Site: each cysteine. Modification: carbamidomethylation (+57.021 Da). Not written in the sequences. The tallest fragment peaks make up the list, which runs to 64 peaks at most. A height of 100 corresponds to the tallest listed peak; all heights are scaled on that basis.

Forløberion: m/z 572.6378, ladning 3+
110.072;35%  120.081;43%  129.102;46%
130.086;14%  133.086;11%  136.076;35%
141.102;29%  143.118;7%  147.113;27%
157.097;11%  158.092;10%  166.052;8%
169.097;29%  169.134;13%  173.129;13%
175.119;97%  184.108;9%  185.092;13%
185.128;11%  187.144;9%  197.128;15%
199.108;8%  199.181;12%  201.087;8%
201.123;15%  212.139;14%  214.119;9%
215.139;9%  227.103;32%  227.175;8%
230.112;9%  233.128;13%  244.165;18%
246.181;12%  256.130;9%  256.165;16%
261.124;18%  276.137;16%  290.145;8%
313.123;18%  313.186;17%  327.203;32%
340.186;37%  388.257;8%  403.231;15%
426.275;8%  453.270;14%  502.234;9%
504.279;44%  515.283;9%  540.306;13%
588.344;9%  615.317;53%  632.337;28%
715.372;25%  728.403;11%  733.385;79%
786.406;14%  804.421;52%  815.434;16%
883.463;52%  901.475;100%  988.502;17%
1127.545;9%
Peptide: M[Oxidation]KPEILSPATQTLDR
Conf.: 98%
Modifications: oxidation on M1 | Matched intensity: 67% | Cleavages seen: 12 of 14 | Observed mass: 1714.892 Da | Residues whose order the peaks leave open: M1-K2, P3-E4
Peak assignments: 175.119 y1 +R; 290.145 y2 +D; 403.231 y3 +L; 504.279 y4 +T; 632.337 y5 +Q; 733.385 y6 +T; 804.421 y7 +A; 901.475 y8 +P; 988.502 y9 +S; 276.137 b2 +M[Oxidation]K; 502.234 b4 +PE; 615.317 b5 +I; 728.403 b6 +L; 815.434 b7 +S; 158.092 y1-NH3; 715.372 y6-H2O; 786.406 y7-H2O; 883.463 y8-H2O; 212.139 b2-CH4SO; 141.102 int PA-CO; 157.097 int SP-CO; 169.097 int PA; 173.129 int LS-CO; 185.092 int SP; 187.144 int TL-CO; 197.128 int TL-H2O; 199.108 int PE-CO; 199.181 int IL-CO; 201.123 int LS; 215.139 int TL; 227.103 int PE; 227.175 int IL; 230.112 int TQ; 256.130 int SPA; 340.186 int PEI; 453.270 int PEIL; 540.306 int PEILS

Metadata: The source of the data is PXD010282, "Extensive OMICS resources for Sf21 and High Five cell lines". The study's record names Spodoptera frugiperda and Trichoplusia ni. Conditions of this sample: strain: Sf21; material: cells; extract: tryptic peptides, high pH reversed-phase prefractionated; method: MaxQuant Andromeda peak list, HCD FTMS. The digest was prepared with trypsin. Where isotope peaks gave a fragment's charge, it was converted to its singly charged m/z.